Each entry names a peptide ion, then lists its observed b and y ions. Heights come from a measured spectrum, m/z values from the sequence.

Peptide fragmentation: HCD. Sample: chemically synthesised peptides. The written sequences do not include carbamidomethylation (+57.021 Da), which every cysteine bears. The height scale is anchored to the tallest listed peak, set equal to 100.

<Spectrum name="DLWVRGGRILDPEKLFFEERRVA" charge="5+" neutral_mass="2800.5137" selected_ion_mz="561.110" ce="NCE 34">
<mz_array>818.452 760.915 754.404 712.388 689.883 647.867 641.357 583.819 583.649 527.277 507.612 501.326 470.759 453.743 432.247 415.198 315.688 251.166 229.118</mz_array>
<intensity_array>2 4 8 13 3 27 100 44 1 35 99 1 3 7 3 1 27 7 3</intensity_array>
<ion>"b(14) 2+" "y(12) 2+" "b(13) 2+" "y(11) 2+" "b(12) 2+" "y(10) 2+" "b(11) 2+" "y(9) 2+" "y(14) 3+" "y(8) 2+" "y(12) 3+" "y(4)" "b(8) 2+" "y(7) 2+" "y(10) 3+" "b(3)" "y(5) 2+" "y(4) 2+" "b(2)"</ion>
</Spectrum>

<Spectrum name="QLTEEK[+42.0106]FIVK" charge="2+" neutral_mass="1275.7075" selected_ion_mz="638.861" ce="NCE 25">
<mz_array>1148.656 1035.572 1031.541 934.524 805.482 676.439 601.283 574.832 518.290 506.334 467.766 359.265 343.198 246.181 242.150 147.113</mz_array>
<intensity_array>8 100 3 35 50 36 2 4 35 24 8 12 3 29 37 43</intensity_array>
<ion>"y(9)" "y(8)" "b(8)" "y(7)" "y(6)" "y(5)" "b(5)" "y(9) 2+" "y(8) 2+" "y(4)" "y(7) 2+" "y(3)" "b(3)" "y(2)" "b(2)" "y(1)"</ion>
</Spectrum>

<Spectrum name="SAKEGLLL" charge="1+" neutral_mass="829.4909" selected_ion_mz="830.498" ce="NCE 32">
<mz_array>699.404 672.429 586.320 544.334 473.235 416.214 287.171 245.186 159.076</mz_array>
<intensity_array>92 33 100 5 44 84 25 12 5</intensity_array>
<ion>"b(7)" "y(6)" "b(6)" "y(5)" "b(5)" "b(4)" "b(3)" "y(2)" "b(2)"</ion>
</Spectrum>

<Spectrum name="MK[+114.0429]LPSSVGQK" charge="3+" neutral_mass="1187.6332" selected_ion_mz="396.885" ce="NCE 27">
<mz_array>815.462 758.387 702.378 671.354 605.325 584.322 518.293 487.270 431.261 408.235 374.186 351.693 336.181 332.193 303.166 292.665 275.171 259.650 244.138 216.134 147.113</mz_array>
<intensity_array>4 17 42 8 40 2 61 64 43 2 36 32 3 100 1 2 6 2 4 8 21</intensity_array>
<ion>"y(8)" "b(6)" "y(7)" "b(5)" "y(6)" "b(4)" "y(5)" "b(3)" "y(4)" "y(8) 2+" "b(2)" "y(7) 2+" "b(5) 2+" "y(3)" "y(6) 2+" "b(4) 2+" "y(2)" "y(5) 2+" "b(3) 2+" "y(4) 2+" "y(1)"</ion>
</Spectrum>

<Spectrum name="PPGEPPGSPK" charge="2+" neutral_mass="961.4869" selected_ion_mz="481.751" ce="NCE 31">
<mz_array>865.441 816.389 768.389 719.336 711.367 632.304 582.325 485.272 433.224 381.177 331.198 291.666 252.134 244.166 195.113 147.113</mz_array>
<intensity_array>52 3 21 30 3 4 65 6 100 30 4 2 4 36 3 14</intensity_array>
<ion>"y(9)" "b(9)" "y(8)" "b(8)" "y(7)" "b(7)" "y(6)" "y(5)" "y(9) 2+" "b(4)" "y(3)" "y(6) 2+" "b(3)" "y(2)" "b(2)" "y(1)"</ion>
</Spectrum>

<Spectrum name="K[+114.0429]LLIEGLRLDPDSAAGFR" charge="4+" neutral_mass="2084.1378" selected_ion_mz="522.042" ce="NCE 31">
<mz_array>1265.758 881.545 820.395 818.457 808.923 782.938 752.381 739.422 723.342 711.440 687.860 681.909 633.382 608.315 582.397 575.869 522.295 521.283 519.327 469.313 450.246 410.701 379.209 356.229 322.187 304.661 261.145 225.627 175.119</mz_array>
<intensity_array>3 1 1 8 2 18 6 24 2 5 5 5 58 19 11 2 15 22 4 24 100 1 67 14 7 2 2 7 8</intensity_array>
<ion>"b(10)" "b(7)" "y(8)" "b(14) 2+" "y(15) 2+" "b(13) 2+" "y(14) 2+" "b(12) 2+" "y(7)" "b(5)" "y(13) 2+" "b(11) 2+" "b(10) 2+" "y(6)" "b(4)" "b(9) 2+" "b(13) 3+" "y(5)" "b(8) 2+" "b(3)" "y(4)" "y(8) 2+" "y(3)" "b(2)" "y(2)" "y(6) 2+" "y(5) 2+" "y(4) 2+" "y(1)"</ion>
</Spectrum>